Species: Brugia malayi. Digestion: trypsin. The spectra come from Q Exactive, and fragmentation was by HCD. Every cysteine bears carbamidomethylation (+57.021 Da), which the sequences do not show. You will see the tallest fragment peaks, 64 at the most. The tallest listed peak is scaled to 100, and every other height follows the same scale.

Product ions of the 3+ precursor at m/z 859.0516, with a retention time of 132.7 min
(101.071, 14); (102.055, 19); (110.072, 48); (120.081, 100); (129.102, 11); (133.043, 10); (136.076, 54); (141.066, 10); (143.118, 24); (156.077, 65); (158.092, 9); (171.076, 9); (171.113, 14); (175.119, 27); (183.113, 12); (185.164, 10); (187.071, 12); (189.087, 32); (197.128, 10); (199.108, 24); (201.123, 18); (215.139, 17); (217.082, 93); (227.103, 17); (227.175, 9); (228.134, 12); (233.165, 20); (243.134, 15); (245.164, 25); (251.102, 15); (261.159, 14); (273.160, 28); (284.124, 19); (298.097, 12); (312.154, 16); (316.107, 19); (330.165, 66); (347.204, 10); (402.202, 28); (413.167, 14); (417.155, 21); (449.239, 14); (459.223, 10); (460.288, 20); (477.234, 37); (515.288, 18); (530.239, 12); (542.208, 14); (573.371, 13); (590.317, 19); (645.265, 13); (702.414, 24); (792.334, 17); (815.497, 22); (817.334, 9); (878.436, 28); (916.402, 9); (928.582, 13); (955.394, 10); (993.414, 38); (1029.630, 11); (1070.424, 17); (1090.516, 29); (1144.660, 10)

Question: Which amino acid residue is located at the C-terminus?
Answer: Histidine (H).

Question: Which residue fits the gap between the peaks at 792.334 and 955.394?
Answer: The gap equals 163.060 and corresponds to tyrosine (Y), which has a residue mass of 163.063.

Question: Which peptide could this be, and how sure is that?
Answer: SELFIPEGEEFQVDYFDITCH
Probability: 0.99
Next best: nothing close

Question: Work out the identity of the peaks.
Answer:
- Imm-Q, 101.071
- Imm-E, 102.055
- Imm-H, 110.072
- Imm-F, 120.081
- Imm-C(cam), 133.043
- Imm-Y, 136.076
- y1, 156.077
- internal EG, 187.071
- a2, 189.087
- internal IT-18, 197.128
- internal PE-28, 199.108
- internal IT, 215.139
- b2, 217.082
- internal PE, 227.103
- internal QV, 228.134
- internal LF-28, 233.165
- internal EL, 243.134
- internal LF, 261.159
- internal PEG, 284.124
- y2-18, 298.097
- b3-18, 312.154
- y2, 316.107
- b3, 330.165
- internal PEGE, 413.167
- y3, 417.155
- a4, 449.239
- b4-18, 459.223
- b4, 477.234
- y4, 530.239
- internal PEGEE, 542.208
- b5, 590.317
- y5, 645.265
- y6, 792.334
- y7, 955.394
- y16^2, 993.414
- y8, 1070.424

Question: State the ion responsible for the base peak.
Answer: That's Imm-F at m/z 120.081, in other words the immonium ion of phenylalanine.

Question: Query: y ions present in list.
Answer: y1, y2, y3, y4, y5, y6, y7, y8 and y16.